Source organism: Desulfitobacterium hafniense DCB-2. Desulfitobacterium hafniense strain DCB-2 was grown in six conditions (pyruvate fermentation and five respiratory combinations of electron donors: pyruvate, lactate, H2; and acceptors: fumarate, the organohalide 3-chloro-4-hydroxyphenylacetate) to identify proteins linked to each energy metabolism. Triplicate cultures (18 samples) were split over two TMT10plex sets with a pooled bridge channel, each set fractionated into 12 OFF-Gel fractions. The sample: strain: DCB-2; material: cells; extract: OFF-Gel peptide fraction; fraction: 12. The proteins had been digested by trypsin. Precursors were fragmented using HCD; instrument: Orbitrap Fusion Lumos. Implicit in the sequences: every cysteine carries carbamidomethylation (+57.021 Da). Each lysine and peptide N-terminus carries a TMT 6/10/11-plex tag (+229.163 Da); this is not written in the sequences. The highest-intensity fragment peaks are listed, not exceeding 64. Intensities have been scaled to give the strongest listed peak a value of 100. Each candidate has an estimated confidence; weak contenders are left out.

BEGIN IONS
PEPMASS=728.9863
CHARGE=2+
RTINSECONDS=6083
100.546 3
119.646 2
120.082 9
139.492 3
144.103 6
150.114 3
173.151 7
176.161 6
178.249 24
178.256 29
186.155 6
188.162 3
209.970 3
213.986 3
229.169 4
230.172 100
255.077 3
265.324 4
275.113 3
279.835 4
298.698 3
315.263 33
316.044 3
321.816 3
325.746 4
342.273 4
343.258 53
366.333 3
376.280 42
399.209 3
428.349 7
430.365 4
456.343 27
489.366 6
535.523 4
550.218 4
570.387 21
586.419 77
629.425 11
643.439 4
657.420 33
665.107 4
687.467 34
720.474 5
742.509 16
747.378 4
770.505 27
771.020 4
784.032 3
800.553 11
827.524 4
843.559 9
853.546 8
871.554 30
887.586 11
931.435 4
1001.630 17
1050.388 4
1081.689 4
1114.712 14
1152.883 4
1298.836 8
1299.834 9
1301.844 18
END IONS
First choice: LINSLTPLK
ID confidence: high, 99%
Mods: only the fixed ones
Molecular formula: C62[13C]8H123N13[15N]2O17
Calculated monoisotopic mass: 1455.9430 Da
Mass error: +10.3 ppm
Bond coverage: 8 of 8
Measured neutral mass: 1455.958 Da
Peaks accounted for:
230.172,tag ion
315.263,a1
343.258,b1
376.280,y1
428.349,a2
456.343,b2
489.366,y2
570.387,b3
586.419,y3
629.425,a4
657.420,b4
687.467,y4
720.474,parent-NH3^2
742.509,a5
770.505,b5
800.553,y5
843.559,a6
853.546,b6-H2O
871.554,b6
887.586,y6
1001.630,y7
1081.689,b8
1114.712,y8